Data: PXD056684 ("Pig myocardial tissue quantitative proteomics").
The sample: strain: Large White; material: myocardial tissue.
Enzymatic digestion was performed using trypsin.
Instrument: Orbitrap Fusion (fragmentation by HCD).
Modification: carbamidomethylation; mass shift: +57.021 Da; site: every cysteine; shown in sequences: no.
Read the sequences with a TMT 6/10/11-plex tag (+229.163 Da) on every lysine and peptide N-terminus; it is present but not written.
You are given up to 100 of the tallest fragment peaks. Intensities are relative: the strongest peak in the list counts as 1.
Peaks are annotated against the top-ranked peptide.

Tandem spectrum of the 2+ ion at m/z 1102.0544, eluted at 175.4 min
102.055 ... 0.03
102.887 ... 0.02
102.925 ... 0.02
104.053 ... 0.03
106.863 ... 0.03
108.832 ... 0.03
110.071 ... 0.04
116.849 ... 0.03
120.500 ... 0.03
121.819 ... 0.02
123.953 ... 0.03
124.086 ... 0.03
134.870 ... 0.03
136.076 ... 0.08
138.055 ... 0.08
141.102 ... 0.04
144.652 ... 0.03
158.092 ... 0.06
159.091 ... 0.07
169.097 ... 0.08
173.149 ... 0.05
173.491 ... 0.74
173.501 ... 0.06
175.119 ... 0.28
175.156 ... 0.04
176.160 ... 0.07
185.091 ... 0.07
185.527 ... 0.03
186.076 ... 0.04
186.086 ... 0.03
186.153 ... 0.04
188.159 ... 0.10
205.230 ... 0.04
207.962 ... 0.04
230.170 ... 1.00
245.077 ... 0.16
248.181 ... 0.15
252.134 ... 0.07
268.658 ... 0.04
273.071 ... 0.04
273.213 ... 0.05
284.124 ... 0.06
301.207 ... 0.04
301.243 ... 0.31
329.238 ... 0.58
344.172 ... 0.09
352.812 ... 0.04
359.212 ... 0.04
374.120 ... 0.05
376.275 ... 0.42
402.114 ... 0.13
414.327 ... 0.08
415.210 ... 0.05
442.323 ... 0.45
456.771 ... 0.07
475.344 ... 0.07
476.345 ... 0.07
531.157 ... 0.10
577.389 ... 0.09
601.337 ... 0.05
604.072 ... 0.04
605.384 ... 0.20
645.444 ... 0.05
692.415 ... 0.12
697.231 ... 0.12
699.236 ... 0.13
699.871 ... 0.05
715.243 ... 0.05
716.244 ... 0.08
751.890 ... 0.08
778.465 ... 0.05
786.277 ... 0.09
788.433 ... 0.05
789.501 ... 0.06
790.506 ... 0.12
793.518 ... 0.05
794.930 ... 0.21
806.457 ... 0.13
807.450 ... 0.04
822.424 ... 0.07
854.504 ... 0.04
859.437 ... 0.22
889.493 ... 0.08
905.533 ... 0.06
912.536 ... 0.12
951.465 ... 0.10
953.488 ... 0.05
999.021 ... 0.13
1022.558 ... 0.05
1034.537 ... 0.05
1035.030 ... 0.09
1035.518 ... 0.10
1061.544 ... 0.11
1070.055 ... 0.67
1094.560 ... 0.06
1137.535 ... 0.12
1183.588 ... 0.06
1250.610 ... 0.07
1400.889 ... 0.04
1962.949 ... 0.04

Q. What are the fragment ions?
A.
m/z 102.06: Imm-E
m/z 104.05: Imm-M
m/z 136.08: Imm-Y
m/z 158.09: y1-17
m/z 159.09: Imm-W
m/z 175.12: y1
m/z 230.17: whole tag
m/z 301.24: a1
m/z 329.24: b1
m/z 344.17: y2-17
m/z 414.33: a2
m/z 442.32: b2
m/z 577.39: a3
m/z 605.38: b3
m/z 692.42: b4
m/z 778.47: a5
m/z 806.46: b5
m/z 822.42: y6
m/z 889.49: b6-64
m/z 951.47: y7
m/z 953.49: b6
m/z 1070.06: parent-64^2
m/z 1137.54: y9
m/z 1250.61: y10

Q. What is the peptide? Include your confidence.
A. VLYSNM[Oxidation]LGEENAYLWR, 0.99